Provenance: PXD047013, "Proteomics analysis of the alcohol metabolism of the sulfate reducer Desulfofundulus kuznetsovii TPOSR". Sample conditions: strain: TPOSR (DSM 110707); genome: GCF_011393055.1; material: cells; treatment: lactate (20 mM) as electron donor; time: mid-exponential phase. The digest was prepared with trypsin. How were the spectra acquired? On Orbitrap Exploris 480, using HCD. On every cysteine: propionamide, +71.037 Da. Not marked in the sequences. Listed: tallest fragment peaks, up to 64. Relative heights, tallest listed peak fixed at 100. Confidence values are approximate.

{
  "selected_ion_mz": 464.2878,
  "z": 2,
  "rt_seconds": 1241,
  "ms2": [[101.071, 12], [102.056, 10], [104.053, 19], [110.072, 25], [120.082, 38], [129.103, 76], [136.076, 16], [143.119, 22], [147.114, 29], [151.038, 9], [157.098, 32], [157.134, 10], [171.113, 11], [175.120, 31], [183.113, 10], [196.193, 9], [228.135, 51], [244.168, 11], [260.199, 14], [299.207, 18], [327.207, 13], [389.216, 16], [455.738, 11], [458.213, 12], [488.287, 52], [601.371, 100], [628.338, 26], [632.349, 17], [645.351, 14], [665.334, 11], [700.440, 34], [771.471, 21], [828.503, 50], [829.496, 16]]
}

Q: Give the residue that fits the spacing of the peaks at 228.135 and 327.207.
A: The peaks are 99.072 apart, matching valine (V) with residue mass 99.068.

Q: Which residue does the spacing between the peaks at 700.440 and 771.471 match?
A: A residue mass of 71.037, that of alanine (A), matches the observed gap of 71.031.

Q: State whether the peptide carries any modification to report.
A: No modification to report.

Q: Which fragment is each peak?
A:
  175.120 y1 +R
  389.216 y3 +VD
  488.287 y4 +V
  601.371 y5 +I
  700.440 y6 +V
  771.471 y7 +A
  828.503 y8 +G
  157.098 b2 +VG
  228.135 b3 +A
  327.207 b4 +V
  129.103 a2
  299.207 a4
  143.119 int. AV-CO
  171.113 int. AV

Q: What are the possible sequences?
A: VGAVIVVDR - very high, 99%

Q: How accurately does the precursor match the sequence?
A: We calculate m/z 464.2847, so the error is +6.6 ppm.

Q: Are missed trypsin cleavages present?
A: No missed sites.

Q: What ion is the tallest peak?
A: Ion y5 is the peak at m/z 601.371: the last 5 residues (IVVDR), charge 1+.

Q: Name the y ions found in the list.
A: y1, y3, y4, y5, y6, y7 and y8.